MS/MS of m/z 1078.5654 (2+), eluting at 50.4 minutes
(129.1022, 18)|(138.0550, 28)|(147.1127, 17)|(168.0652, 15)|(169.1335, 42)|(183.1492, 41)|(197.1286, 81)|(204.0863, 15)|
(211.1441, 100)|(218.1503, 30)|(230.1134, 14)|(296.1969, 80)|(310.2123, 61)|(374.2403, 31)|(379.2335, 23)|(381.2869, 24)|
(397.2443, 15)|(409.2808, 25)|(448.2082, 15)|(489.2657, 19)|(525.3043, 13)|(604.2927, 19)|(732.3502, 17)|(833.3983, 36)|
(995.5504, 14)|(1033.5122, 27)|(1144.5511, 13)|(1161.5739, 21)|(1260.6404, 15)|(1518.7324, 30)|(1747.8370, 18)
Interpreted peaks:
y1-H2O: 129.1022
y1: 147.1127
PV-CO internal: 169.1335
a2: 183.1492
PV internal: 197.1286
b2: 211.1441
y2: 218.1503
TQ internal: 230.1134
PVV internal: 296.1969
b3: 310.2123
y4: 374.2403
a4: 381.2869
PVVT internal: 397.2443
b4: 409.2808
y5: 489.2657
PVVTQ internal: 525.3043
y6: 604.2927
y7: 732.3502
y8: 833.3983
b10: 995.5504
y10: 1033.5122
y11-NH3: 1144.5511
y11: 1161.5739
y12: 1260.6404
y15: 1518.7324
y17: 1747.8370
Likeliest peptide: IPVVTQGSNVQSLTQDDGVAK
Chance of being right: 99%
Other contenders: none found
Chemical formula: C91H154N26O34; Monoisotopic mass: 2155.1121 Da; Precursor mass error: +1.9 ppm; Explained intensity: 90%; Bond coverage: 14 of 20; Order not shown by the fragments: I1-P2, T5-Q6, G7-N9, S12-L13, G18-V19

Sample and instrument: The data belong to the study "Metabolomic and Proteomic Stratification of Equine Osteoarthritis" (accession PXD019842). Source species: Equus caballus. Enzymatic digestion was performed using trypsin. Acquisition instrument: Q Exactive.